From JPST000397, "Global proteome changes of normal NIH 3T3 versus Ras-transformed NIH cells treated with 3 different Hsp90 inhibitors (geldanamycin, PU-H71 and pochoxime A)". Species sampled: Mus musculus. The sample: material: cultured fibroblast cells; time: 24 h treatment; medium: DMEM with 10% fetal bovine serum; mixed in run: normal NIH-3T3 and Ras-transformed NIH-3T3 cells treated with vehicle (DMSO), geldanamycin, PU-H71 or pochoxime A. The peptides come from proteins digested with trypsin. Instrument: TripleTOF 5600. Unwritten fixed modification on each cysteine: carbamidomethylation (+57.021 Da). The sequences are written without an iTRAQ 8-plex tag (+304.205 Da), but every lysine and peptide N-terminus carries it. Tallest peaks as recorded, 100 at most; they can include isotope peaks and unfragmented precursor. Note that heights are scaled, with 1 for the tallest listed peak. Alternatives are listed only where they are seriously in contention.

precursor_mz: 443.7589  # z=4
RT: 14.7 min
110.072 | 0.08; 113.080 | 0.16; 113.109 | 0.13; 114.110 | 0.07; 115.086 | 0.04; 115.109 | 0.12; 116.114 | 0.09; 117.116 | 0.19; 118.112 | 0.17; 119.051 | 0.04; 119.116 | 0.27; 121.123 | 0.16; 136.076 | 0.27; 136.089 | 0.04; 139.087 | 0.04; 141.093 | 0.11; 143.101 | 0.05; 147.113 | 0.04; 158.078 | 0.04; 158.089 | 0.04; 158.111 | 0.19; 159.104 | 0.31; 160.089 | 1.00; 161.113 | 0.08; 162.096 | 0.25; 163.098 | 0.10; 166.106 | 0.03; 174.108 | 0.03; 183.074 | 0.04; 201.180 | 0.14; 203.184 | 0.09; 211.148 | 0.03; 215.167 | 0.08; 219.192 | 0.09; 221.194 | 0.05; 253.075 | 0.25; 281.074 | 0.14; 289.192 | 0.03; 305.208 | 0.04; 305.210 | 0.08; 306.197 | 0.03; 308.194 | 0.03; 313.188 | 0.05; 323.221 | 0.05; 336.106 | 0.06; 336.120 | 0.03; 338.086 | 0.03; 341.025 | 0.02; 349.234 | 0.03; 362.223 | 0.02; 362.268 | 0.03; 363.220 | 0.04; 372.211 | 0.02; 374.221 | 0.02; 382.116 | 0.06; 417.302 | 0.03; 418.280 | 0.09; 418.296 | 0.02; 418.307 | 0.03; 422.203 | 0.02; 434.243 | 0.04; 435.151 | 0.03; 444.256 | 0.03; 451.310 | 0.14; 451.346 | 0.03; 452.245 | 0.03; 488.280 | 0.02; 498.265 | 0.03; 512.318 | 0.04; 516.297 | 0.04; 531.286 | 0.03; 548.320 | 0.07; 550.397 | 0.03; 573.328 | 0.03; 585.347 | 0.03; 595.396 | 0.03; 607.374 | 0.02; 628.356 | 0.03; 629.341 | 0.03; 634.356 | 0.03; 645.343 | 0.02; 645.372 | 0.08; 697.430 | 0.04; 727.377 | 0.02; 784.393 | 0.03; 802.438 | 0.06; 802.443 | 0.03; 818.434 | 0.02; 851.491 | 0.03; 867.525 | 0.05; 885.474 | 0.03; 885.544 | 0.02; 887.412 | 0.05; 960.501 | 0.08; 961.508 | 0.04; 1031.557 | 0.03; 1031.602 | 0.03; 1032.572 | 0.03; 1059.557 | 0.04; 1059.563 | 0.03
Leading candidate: ERPDTGVYVK
Confidence in the match: 90%
Close rivals: -
PTMs: only the fixed ones
Error: -1.4 ppm
Explained intensity: 27%
Bonds covered: 6 of 9
Measured neutral mass: 1771.006 Da
Stretches of unproven order: E1-D4
Assignments:
tag reporter: 119.116
imm Y: 136.076
tag reporter: 117.116
tag reporter: 118.112
tag reporter: 121.123
y1: 451.310
tag reporter: 113.109
tag reporter: 115.109
tag reporter: 116.114
b6: 960.501
tag ion: 305.210
tag reporter: 114.110
b4: 802.438
b6 13C: 961.508
b2-17: 573.328
b7: 1059.563
y2: 550.397
b5(2+): 452.245
b5-18: 885.474